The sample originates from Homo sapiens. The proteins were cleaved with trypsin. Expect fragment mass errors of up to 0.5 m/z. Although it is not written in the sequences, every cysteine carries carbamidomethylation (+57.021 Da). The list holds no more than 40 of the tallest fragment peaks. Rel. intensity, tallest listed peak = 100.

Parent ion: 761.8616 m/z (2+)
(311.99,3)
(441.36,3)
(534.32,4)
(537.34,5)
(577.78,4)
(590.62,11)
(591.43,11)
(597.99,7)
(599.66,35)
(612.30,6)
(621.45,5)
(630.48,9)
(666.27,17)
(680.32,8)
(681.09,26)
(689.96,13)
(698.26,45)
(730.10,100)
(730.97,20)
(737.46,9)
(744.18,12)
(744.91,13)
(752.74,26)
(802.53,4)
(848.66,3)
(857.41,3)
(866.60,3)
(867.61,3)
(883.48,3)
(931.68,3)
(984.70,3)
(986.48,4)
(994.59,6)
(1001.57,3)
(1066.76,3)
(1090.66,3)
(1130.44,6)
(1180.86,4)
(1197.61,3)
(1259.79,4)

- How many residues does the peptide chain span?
  Peptide length = 13 residues.

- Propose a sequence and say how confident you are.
  AQEEAKEAEM[+15.9949]SRK
Est. probability: 0.98
Lower-ranked matches: -

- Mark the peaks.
  y4 at 537.34, y5 at 666.27, y6 at 737.46, y7 at 866.60, y8 at 994.59, y10^2 at 597.99, b8 at 857.41, b9 at 986.48, p-H2O^2 at 752.74

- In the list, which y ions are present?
  y4, y5, y6, y7, y8 and y10.